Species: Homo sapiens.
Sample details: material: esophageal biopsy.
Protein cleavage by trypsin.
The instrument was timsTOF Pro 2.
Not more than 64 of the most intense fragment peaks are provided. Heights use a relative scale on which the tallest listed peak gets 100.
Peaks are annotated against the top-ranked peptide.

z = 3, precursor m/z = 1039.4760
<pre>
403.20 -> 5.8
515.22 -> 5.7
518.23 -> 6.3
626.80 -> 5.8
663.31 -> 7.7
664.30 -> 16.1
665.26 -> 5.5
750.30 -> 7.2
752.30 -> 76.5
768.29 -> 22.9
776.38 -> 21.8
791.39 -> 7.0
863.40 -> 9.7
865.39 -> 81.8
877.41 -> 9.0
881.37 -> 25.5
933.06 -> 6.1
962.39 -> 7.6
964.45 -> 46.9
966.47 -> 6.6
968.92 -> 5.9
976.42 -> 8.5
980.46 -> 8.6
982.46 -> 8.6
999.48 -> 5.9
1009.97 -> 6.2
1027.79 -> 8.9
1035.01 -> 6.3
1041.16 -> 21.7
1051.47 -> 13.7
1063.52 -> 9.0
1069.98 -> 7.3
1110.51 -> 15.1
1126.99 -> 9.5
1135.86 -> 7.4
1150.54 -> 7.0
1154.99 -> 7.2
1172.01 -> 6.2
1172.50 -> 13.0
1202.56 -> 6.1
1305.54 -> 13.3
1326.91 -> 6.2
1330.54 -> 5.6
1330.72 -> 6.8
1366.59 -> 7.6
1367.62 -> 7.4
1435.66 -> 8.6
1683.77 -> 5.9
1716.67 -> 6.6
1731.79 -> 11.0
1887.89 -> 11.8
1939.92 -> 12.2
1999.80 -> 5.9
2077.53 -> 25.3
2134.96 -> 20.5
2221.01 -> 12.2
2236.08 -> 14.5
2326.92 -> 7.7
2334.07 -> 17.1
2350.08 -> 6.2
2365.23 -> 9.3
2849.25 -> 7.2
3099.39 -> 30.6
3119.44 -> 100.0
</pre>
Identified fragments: none made
Match: no reliable match